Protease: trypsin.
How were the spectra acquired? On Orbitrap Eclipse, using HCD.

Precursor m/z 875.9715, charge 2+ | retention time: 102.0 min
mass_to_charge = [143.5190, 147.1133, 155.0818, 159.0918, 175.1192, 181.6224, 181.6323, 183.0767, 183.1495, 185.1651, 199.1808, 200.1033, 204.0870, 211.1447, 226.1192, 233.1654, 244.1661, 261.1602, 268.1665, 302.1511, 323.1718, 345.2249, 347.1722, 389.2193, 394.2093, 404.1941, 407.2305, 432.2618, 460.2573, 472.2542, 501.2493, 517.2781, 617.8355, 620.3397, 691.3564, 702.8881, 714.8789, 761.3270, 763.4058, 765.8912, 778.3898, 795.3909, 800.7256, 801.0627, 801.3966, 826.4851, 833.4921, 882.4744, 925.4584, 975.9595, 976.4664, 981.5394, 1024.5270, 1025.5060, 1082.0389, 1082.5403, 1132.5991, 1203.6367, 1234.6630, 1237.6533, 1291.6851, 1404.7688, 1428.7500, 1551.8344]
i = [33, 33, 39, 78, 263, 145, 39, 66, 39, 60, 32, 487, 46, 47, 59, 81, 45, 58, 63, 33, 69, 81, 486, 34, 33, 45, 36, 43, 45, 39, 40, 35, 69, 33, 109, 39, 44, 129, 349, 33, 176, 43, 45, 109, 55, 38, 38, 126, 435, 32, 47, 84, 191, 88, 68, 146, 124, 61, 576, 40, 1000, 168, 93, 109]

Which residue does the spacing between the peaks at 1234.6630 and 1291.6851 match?
gap=57.0221; residue=glycine (G); residue mass=57.0215

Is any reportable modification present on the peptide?
No.

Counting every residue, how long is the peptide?
16 residues in total.

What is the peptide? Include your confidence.
AQFIGPLVFSGMNLTR
Match probability: 99%
Alternatives: none close

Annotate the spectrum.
[(155.0818, "internal-GP"), (175.1192, "y1"), (183.0767, "b2-NH3"), (183.1495, "internal-PL-CO"), (200.1033, "b2"), (211.1447, "internal-PL"), (233.1654, "internal-FI-CO"), (261.1602, "internal-FI"), (268.1665, "internal-IGP"), (347.1722, "b3"), (389.2193, "internal-QFI"), (432.2618, "a4"), (460.2573, "b4"), (517.2781, "b5"), (617.8355, "y11 2+"), (691.3564, "y6"), (702.8881, "y13 2+"), (778.3898, "y7"), (826.4851, "b8"), (925.4584, "y8"), (1024.5270, "y9"), (1234.6630, "y11"), (1291.6851, "y12"), (1404.7688, "y13"), (1551.8344, "y14")]

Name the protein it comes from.
Phosducin-like protein 3 (Pdcl3, G3HHK4), residues 178 to 193.

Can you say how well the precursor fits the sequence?
The expected m/z is 875.9691, making the error +2.8 ppm.

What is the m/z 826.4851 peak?
The annotation at m/z 826.4851 is b8, which stands for the first 8 residues (AQFIGPLV), charge 1+.

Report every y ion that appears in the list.
y1, y6, y7, y8, y9, y11, y12, y13 and y14.